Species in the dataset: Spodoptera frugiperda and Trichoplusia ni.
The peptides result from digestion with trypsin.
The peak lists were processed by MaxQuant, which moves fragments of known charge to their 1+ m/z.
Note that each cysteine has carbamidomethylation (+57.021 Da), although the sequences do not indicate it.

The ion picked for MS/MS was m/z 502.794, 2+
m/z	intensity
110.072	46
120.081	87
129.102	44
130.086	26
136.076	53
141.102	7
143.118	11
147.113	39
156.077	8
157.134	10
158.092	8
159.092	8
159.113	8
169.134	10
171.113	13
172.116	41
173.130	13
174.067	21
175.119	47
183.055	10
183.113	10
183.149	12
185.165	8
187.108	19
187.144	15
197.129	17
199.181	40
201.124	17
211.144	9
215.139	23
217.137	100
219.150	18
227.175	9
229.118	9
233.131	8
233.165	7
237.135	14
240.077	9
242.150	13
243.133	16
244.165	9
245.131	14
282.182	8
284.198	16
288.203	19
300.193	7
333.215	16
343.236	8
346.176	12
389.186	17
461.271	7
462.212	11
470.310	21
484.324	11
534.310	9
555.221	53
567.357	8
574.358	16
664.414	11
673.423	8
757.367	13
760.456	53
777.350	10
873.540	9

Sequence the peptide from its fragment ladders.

For precursor m/z 502.794 and charge 2+: neutral mass 1003.573 Da.

y ions, from the C-terminus, starting at water plus a proton (19.018):
y1 147.113: +128.095 = K
y3 333.215: +186.102 = possibly S + V (order not shown)
y4 461.271: +128.056 = Q
y5 574.358: +113.087 = L/I
y6 673.423: +99.065 = V
y7 760.456: +87.033 = S
y8 873.540: +113.084 = L/I
Subtracting the last y ion from MH+: 131.04 = M

Combined: MLSVLQ(186.102 Da)K. These steps give only the mass of each gap. I and L are not distinguished.

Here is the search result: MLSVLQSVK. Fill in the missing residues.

186.102 = SV (calculated 186.100)
Total: 1003.574 Da calculated, 1003.573 Da from the precursor.

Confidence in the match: 0.99
Peak annotations: 129.102 (y1-H2O+), 130.086 (y1-NH3+), 147.113 (y1+), 217.137 (a2+), 245.131 (b2+), 282.182 (internal LSV-H2O), 300.193 (internal LSV), 333.215 (y3+), 461.271 (y4+), 574.358 (y5+), 673.423 (y6+), 760.456 (y7+), 873.540 (y8+)